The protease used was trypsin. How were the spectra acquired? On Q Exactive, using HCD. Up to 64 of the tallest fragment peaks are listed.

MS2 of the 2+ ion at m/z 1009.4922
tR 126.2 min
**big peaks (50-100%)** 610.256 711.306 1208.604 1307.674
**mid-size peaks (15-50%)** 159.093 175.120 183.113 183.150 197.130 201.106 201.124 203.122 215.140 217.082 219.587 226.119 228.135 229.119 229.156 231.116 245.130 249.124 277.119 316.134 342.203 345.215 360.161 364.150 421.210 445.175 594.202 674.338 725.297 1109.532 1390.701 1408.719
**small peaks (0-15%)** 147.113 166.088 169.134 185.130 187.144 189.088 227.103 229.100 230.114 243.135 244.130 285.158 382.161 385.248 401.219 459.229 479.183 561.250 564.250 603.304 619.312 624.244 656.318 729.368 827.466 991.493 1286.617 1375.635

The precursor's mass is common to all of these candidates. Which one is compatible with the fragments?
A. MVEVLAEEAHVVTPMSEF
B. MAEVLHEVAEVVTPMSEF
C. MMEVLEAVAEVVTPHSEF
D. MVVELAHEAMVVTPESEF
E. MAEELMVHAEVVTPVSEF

Answer: A
How many b and y ions match? 12 for A, 8 for B, 2 for C, 6 for D and 2 for E.

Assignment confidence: 99%
Assignments:
y1: 166.088
y3: 382.161
y5: 610.256
y6: 711.306
y12: 1375.635
b2: 231.116
b3: 360.161
b4: 459.229
b10: 1109.532
b11: 1208.604
b12: 1307.674
b13: 1408.719
y2-18: 277.119
y3-18: 364.150
b13-18: 1390.701
a2: 203.122
internal-PMS: 316.134
internal-EVL: 342.203
internal-PMSE: 445.175